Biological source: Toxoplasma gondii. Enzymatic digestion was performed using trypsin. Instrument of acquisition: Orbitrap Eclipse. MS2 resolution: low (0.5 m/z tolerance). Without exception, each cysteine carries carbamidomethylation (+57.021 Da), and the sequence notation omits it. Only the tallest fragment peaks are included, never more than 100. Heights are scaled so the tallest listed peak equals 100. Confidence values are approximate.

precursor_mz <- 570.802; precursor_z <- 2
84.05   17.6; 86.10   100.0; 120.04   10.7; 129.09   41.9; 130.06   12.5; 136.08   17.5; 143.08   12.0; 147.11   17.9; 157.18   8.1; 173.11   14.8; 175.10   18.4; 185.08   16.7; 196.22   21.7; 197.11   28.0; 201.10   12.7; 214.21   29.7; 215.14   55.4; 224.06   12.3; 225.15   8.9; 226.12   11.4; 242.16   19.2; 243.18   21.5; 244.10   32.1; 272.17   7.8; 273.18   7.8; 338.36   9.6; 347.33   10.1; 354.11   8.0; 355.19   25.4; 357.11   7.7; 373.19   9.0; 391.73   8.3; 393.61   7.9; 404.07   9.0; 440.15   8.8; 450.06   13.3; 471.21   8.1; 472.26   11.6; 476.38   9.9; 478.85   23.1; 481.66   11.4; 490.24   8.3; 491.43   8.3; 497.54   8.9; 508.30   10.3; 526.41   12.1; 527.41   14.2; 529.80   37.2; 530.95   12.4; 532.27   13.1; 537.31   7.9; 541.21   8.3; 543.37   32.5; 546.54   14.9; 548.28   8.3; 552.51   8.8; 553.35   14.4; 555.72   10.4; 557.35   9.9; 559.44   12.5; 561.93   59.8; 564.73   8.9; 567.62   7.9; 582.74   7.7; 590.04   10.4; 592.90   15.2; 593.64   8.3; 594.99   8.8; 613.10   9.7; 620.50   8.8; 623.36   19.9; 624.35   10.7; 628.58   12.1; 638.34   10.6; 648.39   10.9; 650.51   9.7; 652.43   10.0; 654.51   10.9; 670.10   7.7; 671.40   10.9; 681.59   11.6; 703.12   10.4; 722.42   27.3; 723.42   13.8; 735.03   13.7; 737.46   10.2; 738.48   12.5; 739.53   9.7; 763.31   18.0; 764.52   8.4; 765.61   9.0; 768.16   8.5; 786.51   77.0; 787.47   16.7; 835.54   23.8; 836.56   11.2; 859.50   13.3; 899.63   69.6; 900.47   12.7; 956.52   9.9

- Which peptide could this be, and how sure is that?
  QIIYM(ox)ESIK
Estimated confidence: 99%

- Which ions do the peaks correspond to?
  immonium L/I at 86.10, y1-H2O at 129.09, immonium Y at 136.08, y1 at 147.11, a2 at 214.21, b2 at 242.16, b3-NH3 at 338.36, y3 at 347.33, b3 at 355.19, y6(2+) at 393.61, y4 at 476.38, p-H2O(2+) at 561.93, y5 at 623.36, y5 isotope at 624.35, y6 at 786.51, y6 isotope at 787.47, y7 at 899.63, y7 isotope at 900.47

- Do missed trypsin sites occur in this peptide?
  Missed cleavages: none.

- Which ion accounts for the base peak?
  The peak at m/z 86.10 is the ion immonium L/I, which here means the immonium ion of leucine or isoleucine.